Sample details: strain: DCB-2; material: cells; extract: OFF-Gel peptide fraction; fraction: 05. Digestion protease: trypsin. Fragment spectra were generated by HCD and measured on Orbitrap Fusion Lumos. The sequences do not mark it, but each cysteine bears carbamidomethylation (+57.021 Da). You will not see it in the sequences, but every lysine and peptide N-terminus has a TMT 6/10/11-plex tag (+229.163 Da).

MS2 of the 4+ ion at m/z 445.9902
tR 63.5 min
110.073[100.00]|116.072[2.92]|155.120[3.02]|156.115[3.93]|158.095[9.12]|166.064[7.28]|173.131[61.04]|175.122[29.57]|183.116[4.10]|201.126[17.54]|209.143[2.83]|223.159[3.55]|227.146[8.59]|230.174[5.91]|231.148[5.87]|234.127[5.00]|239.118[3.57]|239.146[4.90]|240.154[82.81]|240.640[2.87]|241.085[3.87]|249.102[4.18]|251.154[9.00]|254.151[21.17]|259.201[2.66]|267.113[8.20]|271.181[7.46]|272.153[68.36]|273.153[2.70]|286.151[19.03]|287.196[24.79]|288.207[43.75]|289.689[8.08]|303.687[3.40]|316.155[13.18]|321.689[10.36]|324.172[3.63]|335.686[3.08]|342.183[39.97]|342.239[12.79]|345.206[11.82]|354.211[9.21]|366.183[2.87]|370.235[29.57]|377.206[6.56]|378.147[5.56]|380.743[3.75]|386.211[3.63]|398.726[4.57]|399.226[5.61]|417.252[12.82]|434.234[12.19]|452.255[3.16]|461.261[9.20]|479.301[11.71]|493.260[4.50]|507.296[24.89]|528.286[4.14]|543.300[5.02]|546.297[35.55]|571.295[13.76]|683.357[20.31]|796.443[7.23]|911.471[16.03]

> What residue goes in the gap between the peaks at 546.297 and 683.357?
The difference is 137.060, which corresponds to histidine (H), residue mass 137.059.

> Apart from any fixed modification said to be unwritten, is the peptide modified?
Yes. On the peptide: oxidation on M2.

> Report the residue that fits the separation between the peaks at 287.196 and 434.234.
That is a gap of 147.038, so it matches methionine (M) with oxidation (residue mass 147.035).

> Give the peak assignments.
mz,ion
175.122,y1
288.207,y2
417.252,y3
546.297,y4
683.357,y5
342.183,y5^2
796.443,y6
398.726,y6^2
911.471,y7
287.196,b1
434.234,b2
571.295,b3
286.151,b3^2
335.686,b4^2
386.211,b5^2
493.260,b7^2
158.095,y1-NH3
271.181,y2-NH3
528.286,y4-H2O
370.235,b2-CH4SO
507.296,b3-CH4SO
377.206,b5-H2O^2
259.201,a1
543.300,a3
173.131,internal-VT-CO
183.116,internal-VT-H2O
201.126,internal-VT
223.159,internal-IH-CO
239.118,internal-HE-CO
249.102,internal-HE-H2O
251.154,internal-IH
267.113,internal-HE
316.155,internal-TVD
366.183,internal-DIH
110.073,imm. H
230.174,intact tag

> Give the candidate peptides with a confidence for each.
GM(+15.99)HVTVDIHEEIR
P(correct): 99%